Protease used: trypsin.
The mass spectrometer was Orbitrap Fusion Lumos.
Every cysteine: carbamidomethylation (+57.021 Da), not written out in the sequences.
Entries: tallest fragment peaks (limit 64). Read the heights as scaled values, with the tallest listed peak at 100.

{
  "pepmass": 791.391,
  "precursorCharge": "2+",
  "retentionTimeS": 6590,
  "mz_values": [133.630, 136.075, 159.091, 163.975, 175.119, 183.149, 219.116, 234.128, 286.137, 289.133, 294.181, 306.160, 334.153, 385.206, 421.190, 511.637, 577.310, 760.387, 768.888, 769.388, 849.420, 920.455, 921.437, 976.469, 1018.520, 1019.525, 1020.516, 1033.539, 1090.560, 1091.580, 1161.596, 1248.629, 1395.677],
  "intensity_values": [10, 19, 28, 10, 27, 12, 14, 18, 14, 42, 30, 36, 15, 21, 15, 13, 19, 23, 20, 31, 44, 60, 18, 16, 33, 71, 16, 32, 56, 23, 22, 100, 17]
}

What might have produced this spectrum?
WFSAGLASNSSWLR (confident, 99%)

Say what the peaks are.
1248.629 [y12] | 920.455 [y8] | 1090.560 [y10] | 849.420 [y7] | 306.160 [a2] | 1033.539 [y9] | 159.091 [imm. W] | 175.119 [y1] | 1161.596 [y11] | 421.190 [b3] | 334.153 [b2]

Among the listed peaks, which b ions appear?
b2 and b3.

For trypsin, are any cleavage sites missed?
None.